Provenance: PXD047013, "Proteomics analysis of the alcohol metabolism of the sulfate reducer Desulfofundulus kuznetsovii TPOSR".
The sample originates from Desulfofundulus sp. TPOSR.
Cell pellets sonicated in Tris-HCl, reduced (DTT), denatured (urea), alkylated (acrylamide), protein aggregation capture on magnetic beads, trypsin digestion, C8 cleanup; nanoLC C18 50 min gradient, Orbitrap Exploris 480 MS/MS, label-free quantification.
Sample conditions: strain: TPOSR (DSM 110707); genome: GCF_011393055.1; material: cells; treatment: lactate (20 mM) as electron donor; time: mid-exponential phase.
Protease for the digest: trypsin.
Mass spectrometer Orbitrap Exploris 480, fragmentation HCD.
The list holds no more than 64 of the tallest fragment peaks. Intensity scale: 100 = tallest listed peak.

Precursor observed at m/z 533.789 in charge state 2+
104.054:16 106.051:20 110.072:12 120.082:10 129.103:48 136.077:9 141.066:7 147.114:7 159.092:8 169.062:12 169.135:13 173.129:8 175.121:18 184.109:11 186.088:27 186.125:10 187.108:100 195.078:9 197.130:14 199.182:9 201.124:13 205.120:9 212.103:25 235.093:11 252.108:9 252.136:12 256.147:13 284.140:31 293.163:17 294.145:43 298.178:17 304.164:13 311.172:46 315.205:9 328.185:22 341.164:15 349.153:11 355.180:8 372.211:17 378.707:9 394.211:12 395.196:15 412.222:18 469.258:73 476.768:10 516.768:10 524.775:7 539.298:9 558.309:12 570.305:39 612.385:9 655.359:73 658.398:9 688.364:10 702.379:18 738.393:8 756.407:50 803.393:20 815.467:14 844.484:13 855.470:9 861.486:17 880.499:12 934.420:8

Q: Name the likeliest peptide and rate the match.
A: NPVTPWGKPA (prob. 99%)

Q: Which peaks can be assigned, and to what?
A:
159.09	imm(W)
169.14	int(PV-CO)
173.13	int(VT-CO)
184.11	a2
186.13	int(GK)
187.11	y2
195.08	b2-NH3
197.13	int(PV)
201.12	int(VT)
212.10	b2
256.15	int(PW-CO)
284.14	int(PW)
293.16	b3-H2O
294.15	b3-NH3
298.18	y3-NH3
311.17	b3
315.21	y3
328.19	y6^2
341.16	int(PWG)
378.71	y7^2
394.21	b4-H2O
395.20	b4-NH3
412.22	b4
469.26	int(PWGK)
476.77	y9^2
558.31	y5
655.36	y6
738.39	y7-H2O
756.41	y7
855.47	y8